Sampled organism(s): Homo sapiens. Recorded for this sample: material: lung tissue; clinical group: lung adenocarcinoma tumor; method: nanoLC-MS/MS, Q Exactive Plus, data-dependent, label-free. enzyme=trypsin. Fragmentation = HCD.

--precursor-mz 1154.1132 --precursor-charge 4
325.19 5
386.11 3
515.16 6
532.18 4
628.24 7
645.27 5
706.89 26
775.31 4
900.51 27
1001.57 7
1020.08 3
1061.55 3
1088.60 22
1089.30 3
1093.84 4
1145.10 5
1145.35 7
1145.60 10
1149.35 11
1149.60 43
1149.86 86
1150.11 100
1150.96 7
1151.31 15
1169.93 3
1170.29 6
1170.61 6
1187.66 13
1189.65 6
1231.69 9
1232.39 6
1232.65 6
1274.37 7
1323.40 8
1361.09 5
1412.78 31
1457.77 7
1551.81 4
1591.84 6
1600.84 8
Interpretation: QNC(+57.02)ELFEQLGEYKFQNALLVRYTKKVPQVSTPTLVEVSR selected as M+1, uncertain
Observed mass: 4612.424 Da (M+1 peak)
Fragment matches: 325.19 (internal VPQ), 386.11 (b3-NH3), 515.16 (b4-NH3), 532.18 (b4), 628.24 (b5-NH3), 645.27 (b5), 706.89 (y13(2+)), 775.31 (b6-NH3), 900.51 (y8), 1001.57 (y9), 1088.60 (y10), 1149.60 (parent-NH3(4+)), 1149.86 (parent-NH3(4+) M+1), 1150.11 (parent-NH3(4+) M+2), 1187.66 (y11), 1274.37 (y33(3+)), 1323.40 (y34(3+)), 1361.09 (y35(3+)), 1412.78 (y13), 1591.84 (b26-H2O(2+)), 1600.84 (b26(2+))